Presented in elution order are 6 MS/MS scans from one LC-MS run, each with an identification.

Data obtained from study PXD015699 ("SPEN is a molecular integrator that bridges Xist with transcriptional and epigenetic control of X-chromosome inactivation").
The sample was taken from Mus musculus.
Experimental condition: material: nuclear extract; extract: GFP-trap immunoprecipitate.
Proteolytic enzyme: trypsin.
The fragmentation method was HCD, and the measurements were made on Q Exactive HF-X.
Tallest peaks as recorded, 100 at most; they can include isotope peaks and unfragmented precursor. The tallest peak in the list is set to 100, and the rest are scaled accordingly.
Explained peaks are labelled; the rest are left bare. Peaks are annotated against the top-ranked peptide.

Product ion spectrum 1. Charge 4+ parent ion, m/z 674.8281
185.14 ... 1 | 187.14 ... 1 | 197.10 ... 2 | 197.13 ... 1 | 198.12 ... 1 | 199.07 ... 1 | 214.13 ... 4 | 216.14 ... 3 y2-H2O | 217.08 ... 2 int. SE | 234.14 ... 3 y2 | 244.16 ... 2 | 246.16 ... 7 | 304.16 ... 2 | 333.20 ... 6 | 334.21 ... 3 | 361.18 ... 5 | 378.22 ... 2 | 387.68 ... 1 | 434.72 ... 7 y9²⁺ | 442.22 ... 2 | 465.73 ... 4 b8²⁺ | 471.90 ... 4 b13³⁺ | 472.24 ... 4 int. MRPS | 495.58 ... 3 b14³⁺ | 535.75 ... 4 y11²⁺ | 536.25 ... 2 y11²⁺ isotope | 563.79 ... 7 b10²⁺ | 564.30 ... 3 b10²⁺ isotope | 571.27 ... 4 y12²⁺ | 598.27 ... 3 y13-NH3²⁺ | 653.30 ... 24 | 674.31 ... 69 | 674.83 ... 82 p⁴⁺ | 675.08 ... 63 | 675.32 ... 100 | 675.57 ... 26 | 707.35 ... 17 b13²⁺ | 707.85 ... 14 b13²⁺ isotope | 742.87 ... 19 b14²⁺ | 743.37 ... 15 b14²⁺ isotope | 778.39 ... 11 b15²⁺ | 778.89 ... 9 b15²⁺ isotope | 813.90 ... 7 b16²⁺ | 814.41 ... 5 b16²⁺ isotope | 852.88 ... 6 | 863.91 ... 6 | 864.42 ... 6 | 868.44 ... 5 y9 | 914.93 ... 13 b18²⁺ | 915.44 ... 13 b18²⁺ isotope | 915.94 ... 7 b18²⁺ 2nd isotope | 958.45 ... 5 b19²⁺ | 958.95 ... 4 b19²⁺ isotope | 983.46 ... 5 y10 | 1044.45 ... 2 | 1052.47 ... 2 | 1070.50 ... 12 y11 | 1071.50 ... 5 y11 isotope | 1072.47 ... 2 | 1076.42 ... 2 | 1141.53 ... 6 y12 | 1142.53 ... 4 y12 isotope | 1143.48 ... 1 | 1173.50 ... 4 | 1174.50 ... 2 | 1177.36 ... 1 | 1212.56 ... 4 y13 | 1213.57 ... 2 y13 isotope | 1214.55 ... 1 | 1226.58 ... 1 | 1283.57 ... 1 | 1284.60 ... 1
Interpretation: RMRPSSNTPVSEAAAASDSKGTSSSSK
Est. probability: 90%
Not ruled out: nothing close
Calculated monoisotopic mass: 2695.2831 Da

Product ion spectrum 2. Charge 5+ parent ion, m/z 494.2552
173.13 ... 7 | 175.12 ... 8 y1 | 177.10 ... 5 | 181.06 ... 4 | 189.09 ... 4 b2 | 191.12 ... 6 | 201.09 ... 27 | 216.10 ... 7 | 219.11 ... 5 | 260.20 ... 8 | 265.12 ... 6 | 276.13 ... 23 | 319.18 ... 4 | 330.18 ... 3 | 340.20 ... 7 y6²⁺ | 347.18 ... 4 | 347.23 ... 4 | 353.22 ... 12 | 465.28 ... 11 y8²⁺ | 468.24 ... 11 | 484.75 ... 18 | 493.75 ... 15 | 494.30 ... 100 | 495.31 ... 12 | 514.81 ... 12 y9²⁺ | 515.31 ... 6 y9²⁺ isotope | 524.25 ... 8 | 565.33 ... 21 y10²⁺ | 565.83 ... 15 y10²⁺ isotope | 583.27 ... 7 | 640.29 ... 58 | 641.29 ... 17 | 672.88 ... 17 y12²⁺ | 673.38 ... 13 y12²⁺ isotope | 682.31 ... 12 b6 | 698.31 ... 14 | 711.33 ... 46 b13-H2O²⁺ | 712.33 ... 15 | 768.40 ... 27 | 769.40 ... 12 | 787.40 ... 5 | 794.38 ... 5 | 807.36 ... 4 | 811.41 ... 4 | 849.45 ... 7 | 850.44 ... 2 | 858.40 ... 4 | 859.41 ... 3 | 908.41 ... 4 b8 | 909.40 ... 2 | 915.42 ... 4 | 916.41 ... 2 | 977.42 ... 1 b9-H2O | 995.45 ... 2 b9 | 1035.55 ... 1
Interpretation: TSSRYSPESQSQTVLHPRPGPR
Est. probability: 90%
Not ruled out: nothing close
Calculated monoisotopic mass: 2466.2364 Da

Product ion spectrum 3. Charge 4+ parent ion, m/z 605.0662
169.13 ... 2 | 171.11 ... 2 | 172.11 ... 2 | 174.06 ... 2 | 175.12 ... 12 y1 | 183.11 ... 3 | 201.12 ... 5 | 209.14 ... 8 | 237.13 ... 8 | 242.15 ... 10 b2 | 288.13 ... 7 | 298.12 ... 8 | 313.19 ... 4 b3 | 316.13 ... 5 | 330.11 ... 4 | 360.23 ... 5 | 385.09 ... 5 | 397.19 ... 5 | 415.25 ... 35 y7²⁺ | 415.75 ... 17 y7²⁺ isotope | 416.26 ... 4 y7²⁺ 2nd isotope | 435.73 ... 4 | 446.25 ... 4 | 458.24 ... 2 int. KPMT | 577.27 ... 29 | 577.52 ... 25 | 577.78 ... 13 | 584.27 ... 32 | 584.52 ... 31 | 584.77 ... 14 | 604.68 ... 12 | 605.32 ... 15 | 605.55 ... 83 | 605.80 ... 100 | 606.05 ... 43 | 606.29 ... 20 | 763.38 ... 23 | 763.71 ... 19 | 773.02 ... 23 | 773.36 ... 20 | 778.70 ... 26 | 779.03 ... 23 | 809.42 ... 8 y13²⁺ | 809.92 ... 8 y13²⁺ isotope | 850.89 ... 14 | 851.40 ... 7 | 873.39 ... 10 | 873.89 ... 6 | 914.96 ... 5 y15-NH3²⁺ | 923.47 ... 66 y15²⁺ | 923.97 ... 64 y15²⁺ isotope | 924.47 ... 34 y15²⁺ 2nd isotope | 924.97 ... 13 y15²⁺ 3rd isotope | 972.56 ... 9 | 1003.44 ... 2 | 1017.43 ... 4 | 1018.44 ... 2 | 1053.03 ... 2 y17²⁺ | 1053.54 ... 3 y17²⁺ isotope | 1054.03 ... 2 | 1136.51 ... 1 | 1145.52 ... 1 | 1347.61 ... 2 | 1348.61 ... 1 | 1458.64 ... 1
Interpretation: IQAMKPMTKEEWDARQSVIR
Est. probability: 90%
Not ruled out: nothing close
Calculated monoisotopic mass: 2416.2355 Da

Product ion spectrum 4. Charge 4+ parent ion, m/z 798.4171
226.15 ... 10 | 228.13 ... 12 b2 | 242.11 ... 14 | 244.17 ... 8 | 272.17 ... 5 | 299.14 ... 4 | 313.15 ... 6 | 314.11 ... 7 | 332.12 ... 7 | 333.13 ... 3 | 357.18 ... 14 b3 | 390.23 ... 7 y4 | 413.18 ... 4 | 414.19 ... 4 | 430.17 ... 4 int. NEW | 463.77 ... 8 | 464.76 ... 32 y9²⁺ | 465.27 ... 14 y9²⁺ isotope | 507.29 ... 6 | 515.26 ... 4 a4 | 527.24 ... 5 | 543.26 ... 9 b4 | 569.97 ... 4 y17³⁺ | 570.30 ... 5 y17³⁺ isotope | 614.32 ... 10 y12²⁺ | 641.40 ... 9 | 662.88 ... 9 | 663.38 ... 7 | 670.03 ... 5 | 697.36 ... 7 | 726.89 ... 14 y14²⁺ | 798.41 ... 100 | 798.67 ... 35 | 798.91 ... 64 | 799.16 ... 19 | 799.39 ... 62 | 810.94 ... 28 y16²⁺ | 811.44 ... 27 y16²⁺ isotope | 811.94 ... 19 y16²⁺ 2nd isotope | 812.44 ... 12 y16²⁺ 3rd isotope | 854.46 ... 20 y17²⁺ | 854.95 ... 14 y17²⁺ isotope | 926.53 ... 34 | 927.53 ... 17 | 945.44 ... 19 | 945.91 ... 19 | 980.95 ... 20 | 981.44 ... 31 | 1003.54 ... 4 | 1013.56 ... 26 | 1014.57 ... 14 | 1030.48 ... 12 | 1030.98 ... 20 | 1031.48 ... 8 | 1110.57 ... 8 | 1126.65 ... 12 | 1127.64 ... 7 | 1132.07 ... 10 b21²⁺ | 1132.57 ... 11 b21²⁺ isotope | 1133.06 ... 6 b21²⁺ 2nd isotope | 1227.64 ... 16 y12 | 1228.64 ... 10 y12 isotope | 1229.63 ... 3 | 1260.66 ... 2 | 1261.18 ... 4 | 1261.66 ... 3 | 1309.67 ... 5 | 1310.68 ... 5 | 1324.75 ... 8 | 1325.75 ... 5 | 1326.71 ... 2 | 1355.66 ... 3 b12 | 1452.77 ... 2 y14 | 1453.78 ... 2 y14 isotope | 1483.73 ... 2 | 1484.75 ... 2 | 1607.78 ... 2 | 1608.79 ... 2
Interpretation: INEWLTKSPDGNKSPAPKPSDLRPGDVSGK
Est. probability: 90%
Not ruled out: nothing close
Calculated monoisotopic mass: 3189.6418 Da

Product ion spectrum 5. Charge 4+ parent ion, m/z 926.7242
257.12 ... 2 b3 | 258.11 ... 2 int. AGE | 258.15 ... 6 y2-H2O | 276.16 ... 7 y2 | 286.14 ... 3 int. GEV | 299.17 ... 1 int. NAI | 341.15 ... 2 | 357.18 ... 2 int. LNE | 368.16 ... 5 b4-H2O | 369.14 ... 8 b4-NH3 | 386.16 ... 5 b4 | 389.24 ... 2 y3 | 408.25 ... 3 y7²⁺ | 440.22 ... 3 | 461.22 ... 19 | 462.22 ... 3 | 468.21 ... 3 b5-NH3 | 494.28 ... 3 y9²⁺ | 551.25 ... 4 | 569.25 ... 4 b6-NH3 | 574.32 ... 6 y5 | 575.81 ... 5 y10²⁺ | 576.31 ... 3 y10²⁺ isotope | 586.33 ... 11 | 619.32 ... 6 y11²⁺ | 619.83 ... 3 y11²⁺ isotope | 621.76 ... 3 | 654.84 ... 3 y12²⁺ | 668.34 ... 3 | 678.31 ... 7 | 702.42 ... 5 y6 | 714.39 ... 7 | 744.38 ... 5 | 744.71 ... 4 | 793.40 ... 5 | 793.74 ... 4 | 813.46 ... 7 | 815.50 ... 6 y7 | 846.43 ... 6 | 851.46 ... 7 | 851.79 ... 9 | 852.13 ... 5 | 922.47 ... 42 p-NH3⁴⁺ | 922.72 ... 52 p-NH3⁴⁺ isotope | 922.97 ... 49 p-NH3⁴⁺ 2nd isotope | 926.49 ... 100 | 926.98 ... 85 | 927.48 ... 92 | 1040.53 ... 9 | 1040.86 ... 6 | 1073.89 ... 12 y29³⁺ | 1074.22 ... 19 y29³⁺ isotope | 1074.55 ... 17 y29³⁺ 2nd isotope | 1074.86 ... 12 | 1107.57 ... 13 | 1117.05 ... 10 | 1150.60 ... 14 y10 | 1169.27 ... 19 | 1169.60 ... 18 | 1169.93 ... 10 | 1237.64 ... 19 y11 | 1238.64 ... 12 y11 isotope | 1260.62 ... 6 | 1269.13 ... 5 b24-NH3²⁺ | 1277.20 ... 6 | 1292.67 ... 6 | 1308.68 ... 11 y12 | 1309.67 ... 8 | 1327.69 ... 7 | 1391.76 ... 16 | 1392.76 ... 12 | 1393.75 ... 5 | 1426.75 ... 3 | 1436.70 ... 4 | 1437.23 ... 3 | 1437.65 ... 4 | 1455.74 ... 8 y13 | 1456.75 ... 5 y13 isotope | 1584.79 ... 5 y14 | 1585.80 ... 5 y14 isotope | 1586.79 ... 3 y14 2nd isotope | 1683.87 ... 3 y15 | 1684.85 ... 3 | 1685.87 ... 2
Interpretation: QAGEVTFADAHRPKLNEGVVEFASYGDLKNAIEK
Est. probability: 90%
Not ruled out: nothing close
Calculated monoisotopic mass: 3702.8642 Da

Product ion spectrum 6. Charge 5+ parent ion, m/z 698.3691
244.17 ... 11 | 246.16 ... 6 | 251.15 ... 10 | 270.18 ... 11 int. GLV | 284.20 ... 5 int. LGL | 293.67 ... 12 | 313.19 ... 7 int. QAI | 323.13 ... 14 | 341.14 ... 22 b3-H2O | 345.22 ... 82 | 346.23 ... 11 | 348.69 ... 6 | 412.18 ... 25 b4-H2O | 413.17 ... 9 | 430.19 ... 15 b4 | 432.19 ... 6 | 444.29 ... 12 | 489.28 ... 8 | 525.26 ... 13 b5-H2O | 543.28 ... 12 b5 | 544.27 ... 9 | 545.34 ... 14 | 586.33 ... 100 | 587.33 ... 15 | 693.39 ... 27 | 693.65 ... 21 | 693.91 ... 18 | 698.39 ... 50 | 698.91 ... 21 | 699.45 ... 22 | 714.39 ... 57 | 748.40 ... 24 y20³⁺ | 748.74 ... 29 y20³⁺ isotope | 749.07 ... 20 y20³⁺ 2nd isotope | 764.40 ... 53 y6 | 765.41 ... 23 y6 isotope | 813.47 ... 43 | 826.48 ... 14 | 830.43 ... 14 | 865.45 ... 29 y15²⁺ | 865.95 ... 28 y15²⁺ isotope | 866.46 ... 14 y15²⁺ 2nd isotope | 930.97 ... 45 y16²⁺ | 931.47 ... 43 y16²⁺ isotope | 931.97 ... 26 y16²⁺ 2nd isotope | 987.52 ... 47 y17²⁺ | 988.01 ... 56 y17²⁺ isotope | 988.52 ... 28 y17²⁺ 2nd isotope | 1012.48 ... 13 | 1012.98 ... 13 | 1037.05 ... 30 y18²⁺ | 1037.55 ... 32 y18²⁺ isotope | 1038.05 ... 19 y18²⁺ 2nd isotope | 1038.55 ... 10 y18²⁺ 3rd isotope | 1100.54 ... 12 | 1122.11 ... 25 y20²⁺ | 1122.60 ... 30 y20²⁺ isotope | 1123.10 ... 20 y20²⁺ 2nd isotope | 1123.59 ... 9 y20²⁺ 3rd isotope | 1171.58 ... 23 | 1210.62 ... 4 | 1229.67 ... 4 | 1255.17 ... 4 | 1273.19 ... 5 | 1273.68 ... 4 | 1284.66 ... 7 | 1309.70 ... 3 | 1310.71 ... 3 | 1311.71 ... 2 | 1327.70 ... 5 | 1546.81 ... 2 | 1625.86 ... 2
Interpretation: ETQAINSSLSTLGLVIMALSNKESHVPYRNSK
Est. probability: 90%
Not ruled out: nothing close
Calculated monoisotopic mass: 3486.8141 Da